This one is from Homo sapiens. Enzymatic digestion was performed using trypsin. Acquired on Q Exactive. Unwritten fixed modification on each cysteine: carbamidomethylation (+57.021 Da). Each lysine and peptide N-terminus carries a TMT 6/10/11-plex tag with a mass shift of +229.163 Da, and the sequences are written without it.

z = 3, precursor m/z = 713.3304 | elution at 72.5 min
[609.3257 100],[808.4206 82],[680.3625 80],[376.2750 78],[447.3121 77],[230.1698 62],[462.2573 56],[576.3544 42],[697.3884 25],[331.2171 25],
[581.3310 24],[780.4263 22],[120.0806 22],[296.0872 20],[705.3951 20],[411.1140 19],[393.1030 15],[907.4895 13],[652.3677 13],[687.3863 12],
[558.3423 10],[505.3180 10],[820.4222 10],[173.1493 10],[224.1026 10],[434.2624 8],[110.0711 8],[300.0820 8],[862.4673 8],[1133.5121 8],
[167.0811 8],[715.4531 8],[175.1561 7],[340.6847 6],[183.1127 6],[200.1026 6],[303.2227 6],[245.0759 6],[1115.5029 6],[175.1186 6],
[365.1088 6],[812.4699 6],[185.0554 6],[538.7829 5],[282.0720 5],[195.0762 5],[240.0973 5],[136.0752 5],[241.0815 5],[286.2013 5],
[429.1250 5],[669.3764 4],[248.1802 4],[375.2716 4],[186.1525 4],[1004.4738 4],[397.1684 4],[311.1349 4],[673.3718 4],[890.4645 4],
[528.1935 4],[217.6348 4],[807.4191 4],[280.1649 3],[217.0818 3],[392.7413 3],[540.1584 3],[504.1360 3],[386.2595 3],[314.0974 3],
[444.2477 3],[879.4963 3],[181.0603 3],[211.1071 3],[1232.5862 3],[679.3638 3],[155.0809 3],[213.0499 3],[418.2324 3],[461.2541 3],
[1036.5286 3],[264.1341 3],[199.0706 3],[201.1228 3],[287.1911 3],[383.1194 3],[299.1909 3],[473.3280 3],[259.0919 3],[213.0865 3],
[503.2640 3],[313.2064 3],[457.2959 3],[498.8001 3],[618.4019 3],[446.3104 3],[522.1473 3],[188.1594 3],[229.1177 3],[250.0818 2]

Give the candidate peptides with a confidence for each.
TMFAQVES[Phospho]DDEEAK - confident

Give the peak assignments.
y1 376.2750, y2 447.3121, y3 576.3544, y4 705.3951, y5 820.4222, b1 331.2171, b2 462.2573, b3 609.3257, b4 680.3625, b5 808.4206, b6 907.4895, b7 1036.5286, y3-H2O 558.3423, y3-NH3²⁺ 280.1649, y4-H2O 687.3863, y7-H3PO4 1004.4738, y8-H3PO4 1133.5121, y9-H3PO4 1232.5862, b2-H2O 444.2477, b6-NH3 890.4645, a1 303.2227, a2 434.2624, a3 581.3310, a4 652.3677, a5 780.4263, a6 879.4963, internal-AQ 200.1026, internal-VE-CO 201.1228, internal-VE-H2O 211.1071, internal-DE-CO 217.0818, internal-VE 229.1177, internal-EE-H2O 241.0815, internal-DE 245.0759, internal-EE 259.0919, imm F 120.0806, whole tag 230.1698